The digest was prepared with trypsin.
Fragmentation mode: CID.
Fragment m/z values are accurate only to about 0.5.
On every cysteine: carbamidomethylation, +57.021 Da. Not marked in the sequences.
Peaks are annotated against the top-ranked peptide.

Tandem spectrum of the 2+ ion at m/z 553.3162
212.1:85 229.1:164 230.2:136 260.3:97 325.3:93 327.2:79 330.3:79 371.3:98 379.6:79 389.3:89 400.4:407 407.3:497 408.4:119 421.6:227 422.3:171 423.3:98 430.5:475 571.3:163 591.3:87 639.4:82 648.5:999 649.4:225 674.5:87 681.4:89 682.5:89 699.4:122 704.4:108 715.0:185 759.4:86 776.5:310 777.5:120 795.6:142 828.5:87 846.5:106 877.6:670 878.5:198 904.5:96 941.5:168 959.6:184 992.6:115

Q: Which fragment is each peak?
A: y5 (648.5), y7 (877.6), y3 (407.3), y7-H2O++ (430.5), y6 (776.5), y5 isotope (649.4), y7 isotope (878.5), b8 (959.6), b8-H2O (941.5), b2 (229.1), b5 (571.3), b6 (699.4), y6 isotope (777.5), y3 isotope (408.4), y8 (992.6), b7 (846.5), y2 (260.3), b6-H2O (681.4), y3-H2O (389.3), b7-H2O (828.5), b3 (330.3)

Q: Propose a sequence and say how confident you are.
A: LDTQIQFLK (high, 99%)

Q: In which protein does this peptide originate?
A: ATP-dependent DNA helicase RecG (B9G79_07595, A0A1Z3NDA2, Bdellovibrio bacteriovorus), residues 5 to 13.

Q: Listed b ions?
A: b2, b3, b5, b6, b7 and b8.

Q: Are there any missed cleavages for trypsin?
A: Missed sites: 0.